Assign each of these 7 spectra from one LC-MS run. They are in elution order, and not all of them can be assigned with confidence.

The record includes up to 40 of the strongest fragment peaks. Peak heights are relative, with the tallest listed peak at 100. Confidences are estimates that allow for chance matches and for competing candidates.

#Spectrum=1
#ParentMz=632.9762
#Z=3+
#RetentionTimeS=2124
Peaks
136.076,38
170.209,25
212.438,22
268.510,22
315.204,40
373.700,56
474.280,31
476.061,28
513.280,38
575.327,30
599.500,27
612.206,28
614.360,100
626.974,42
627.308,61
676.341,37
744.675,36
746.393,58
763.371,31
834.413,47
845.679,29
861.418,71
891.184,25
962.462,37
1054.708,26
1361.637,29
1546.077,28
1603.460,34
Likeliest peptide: RIDQYSATTN(+0.98)GNTGNKR
Certainty: strong
Mods: deamidation on N10
Species: Drosophila melanogaster
Peak annotations: Imm-Y 136.076, y7++ 373.700, y4+ 474.280, b4+ 513.280, y5+ 575.327, p-H2O+++ 626.974, p-NH3+++ 627.308, b5+ 676.341, y7+ 746.393, b6+ 763.371, b7+ 834.413, y8+ 861.418, y9+ 962.462

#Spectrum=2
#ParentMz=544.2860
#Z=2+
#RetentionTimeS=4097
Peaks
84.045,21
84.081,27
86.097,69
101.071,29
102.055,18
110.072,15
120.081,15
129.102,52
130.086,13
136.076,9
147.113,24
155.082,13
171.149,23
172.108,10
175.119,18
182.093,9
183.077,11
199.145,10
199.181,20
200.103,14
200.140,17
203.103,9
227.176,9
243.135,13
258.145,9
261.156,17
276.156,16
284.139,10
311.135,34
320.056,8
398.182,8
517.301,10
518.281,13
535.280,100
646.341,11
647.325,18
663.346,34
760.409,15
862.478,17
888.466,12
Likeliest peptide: QAQLELQ(+0.98)EK
Certainty: strong
Mods: deamidation on Q7
Species: Drosophila melanogaster
Peak annotations: Imm-E-H2O 84.045, Imm-K-NH3 84.081, Imm-L/I 86.097, a1+ 101.071, Imm-E 102.055, y1-H2O+ 129.102, y1-NH3+ 130.086, y1+ 147.113, a2+ 172.108, b2-H2O+ 182.093, b2-NH3+ 183.077, b2+ 200.103, internal LE 243.135, y2-H2O+ 258.145, y2+ 276.156, b3-NH3+ 311.135, y4+ 518.281, p-H2O++ 535.280, y5+ 647.325, y6+ 760.409, y7+ 888.466

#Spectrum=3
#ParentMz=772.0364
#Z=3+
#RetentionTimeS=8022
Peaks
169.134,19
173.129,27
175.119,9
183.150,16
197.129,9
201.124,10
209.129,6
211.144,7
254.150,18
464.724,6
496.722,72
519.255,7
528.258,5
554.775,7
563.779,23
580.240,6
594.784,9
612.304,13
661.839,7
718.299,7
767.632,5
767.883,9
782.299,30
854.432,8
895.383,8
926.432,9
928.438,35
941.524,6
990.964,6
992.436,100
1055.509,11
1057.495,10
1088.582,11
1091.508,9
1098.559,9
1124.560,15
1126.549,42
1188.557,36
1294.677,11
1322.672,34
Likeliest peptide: SLN(+0.98)GRDPLSNAPVPISDEEM(+15.99)R
Certainty: strong
Mods: deamidation on N3 and oxidation on M20
Species: Drosophila melanogaster
Peak annotations: internal PV-CO 169.134, a2+ 173.129, y1+ 175.119, internal PL-CO 183.150, internal PV 197.129, b2+ 201.124, internal PL 211.144, y8-CH4SO++ 464.724, y8++ 496.722, b10-H2O++ 519.255, b10++ 528.258, b11-H2O++ 554.775, b11++ 563.779, y4+ 580.240, y10++ 594.784, b12++ 612.304, b13++ 661.839, y6-CH4SO+ 718.299, y6+ 782.299, b8+ 854.432, y7+ 895.383, y8-CH4SO+ 928.438, y8+ 992.436, b10+ 1055.509, y19++ 1057.495, y9+ 1091.508, a11+ 1098.559, y10-CH4SO+ 1124.560, b11+ 1126.549, y10+ 1188.557, a13+ 1294.677, b13+ 1322.672

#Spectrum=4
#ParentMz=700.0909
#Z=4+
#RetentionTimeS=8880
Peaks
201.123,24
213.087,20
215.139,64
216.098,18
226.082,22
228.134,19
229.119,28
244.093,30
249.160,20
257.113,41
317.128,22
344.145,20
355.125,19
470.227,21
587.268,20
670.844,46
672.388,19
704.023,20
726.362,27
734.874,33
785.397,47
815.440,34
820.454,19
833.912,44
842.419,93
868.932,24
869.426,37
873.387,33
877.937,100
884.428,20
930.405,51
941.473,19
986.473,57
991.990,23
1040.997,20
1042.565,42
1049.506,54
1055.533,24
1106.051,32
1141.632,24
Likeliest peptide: TLQ(+0.98)NELDDLANTQGTADKNVHELEK
Certainty: weak
Runners-up: TLQN(+0.98)ELDDLANTQGTADKNVHELEK (very weak)
Species: Drosophila melanogaster
Peak annotations (first sequence): internal LD-CO 201.123, b2+ 215.139, internal NT 216.098, internal LD 229.119, internal Q(+0.98)N 244.093, internal LDD 344.145, b5+ 587.268, y12++ 670.844, y13-NH3++ 726.362, y13++ 734.874, y14++ 785.397, y15-NH3++ 833.912, y15++ 842.419, y16-H2O++ 868.932, y16-NH3++ 869.426, y16++ 877.937, b24+++ 884.428, b8+ 930.405, y18++ 991.990, y19-NH3++ 1040.997, y19++ 1049.506, y20++ 1106.051

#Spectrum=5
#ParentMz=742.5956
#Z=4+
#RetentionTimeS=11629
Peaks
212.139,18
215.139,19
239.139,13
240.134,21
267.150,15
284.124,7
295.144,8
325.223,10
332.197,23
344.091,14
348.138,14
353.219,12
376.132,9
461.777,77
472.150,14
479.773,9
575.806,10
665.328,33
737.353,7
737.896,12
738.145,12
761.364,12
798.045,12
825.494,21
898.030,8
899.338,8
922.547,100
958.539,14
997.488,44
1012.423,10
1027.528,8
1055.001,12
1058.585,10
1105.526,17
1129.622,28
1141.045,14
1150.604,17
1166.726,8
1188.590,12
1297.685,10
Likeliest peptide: TLC(+125.05)DQATDPADFIKTSEEHMQVYAK selected as M+1
Certainty: weak
Peak annotations: b2+ 215.139, internal DPA 284.124, internal C(+125.05)DQ 472.150, y17+++ 665.328, y19+++ 737.353, y17++ 997.488, y18++ 1055.001, y19++ 1105.526, y20++ 1141.045

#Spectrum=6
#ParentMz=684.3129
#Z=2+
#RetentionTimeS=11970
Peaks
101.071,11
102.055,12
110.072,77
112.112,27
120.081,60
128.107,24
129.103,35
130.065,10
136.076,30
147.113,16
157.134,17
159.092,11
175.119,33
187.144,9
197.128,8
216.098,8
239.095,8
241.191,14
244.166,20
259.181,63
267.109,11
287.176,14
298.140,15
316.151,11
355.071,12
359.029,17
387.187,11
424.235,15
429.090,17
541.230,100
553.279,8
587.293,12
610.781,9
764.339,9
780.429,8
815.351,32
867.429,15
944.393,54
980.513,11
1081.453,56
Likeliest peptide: unknown

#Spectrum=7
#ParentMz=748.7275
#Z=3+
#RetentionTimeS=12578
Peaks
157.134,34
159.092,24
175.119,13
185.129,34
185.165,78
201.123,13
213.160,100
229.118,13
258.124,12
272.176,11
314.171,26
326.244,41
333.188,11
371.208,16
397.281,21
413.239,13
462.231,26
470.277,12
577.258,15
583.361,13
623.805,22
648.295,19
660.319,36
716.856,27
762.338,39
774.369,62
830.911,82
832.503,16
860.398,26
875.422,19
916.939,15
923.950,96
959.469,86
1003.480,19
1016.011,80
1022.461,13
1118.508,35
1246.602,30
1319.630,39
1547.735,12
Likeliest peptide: VLLAWIDSVKDQLNADESAR selected as M+1
Certainty: very strong
Mods: none
Species: Drosophila melanogaster
Peak annotations: internal LA-CO 157.134, Imm-W 159.092, y1+ 175.119, internal LA 185.129, a2+ 185.165, internal ID-CO 201.123, b2+ 213.160, internal ID 229.118, internal AW 258.124, b3+ 326.244, y3+ 333.188, internal LAW 371.208, b4+ 397.281, y4+ 462.231, y5+ 577.258, b5+ 583.361, y11++ 623.805, y6+ 648.295, y13++ 716.856, y7+ 762.338, y14++ 774.369, y15++ 830.911, y8+ 875.422, y16++ 923.950, y17++ 959.469, y9+ 1003.480, y18++ 1016.011, y10+ 1118.508, y11+ 1246.602, y14+ 1547.735

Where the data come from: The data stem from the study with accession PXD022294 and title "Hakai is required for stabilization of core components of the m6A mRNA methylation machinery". Source species: Drosophila melanogaster. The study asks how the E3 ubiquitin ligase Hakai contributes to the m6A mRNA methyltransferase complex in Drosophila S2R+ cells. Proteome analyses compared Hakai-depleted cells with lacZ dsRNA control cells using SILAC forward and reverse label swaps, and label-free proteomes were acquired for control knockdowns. Sample conditions: strain: S2R+; material: cells; genotype: control knockdown (lacZ dsRNA). Peptides were generated by digestion with trypsin. Instrument and fragmentation method: Q Exactive Plus, HCD.